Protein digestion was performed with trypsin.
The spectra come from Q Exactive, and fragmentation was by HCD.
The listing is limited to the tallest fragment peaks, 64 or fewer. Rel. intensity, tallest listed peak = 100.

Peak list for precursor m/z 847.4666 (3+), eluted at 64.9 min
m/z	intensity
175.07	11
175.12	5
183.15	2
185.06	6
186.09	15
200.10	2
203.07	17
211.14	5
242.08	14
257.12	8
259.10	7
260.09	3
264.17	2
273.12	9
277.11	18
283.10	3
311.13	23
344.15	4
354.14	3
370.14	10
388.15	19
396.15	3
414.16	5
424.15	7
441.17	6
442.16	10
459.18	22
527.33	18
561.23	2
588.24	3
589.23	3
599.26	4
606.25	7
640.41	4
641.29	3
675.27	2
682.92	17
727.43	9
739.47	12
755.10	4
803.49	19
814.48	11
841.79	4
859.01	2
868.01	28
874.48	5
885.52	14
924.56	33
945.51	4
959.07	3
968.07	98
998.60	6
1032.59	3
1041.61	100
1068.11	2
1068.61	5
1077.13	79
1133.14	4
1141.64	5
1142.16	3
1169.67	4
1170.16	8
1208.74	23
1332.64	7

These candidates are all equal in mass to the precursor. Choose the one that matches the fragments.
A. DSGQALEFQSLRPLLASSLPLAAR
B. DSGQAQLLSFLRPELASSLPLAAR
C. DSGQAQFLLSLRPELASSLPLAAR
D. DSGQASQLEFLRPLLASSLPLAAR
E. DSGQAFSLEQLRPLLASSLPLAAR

Best fit: E
Matches (b and y ions) = 18 for A, 14 for B, 14 for C, 18 for D and 23 for E.

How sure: confident
Peak annotations: 175.12 is y(1), 527.33 is y(5), 264.17 is y(5)^2, 640.41 is y(6), 814.48 is y(8), 885.52 is y(9), 998.60 is y(10), 1208.74 is y(12), 682.92 is y(13)^2, 739.47 is y(14)^2, 803.49 is y(15)^2, 868.01 is y(16)^2, 924.56 is y(17)^2, 968.07 is y(18)^2, 1041.61 is y(19)^2, 1077.13 is y(20)^2, 1169.67 is y(22)^2, 203.07 is b(2), 260.09 is b(3), 388.15 is b(4), 459.18 is b(5), 606.25 is b(6), 1332.64 is b(12), 859.01 is y(16)-18^2, 959.07 is y(18)-18^2, 1032.59 is y(19)-18^2, 1068.11 is y(20)-18^2, 1068.61 is y(20)-17^2, 185.06 is b(2)-18, 242.08 is b(3)-18, 370.14 is b(4)-18, 441.17 is b(5)-18, 442.16 is b(5)-17, 588.24 is b(6)-18, 589.23 is b(6)-17, 675.27 is b(7)-18, 175.07 is a(2), 841.79 is prec-17^3, 183.15 is internal-PL-28, 186.09 is internal-GQ, 200.10 is internal-QA, 211.14 is internal-PL, 257.12 is internal-GQA, 273.12 is internal-SGQ, 344.15 is internal-SGQA, 1170.16 is y(22)^2 isotope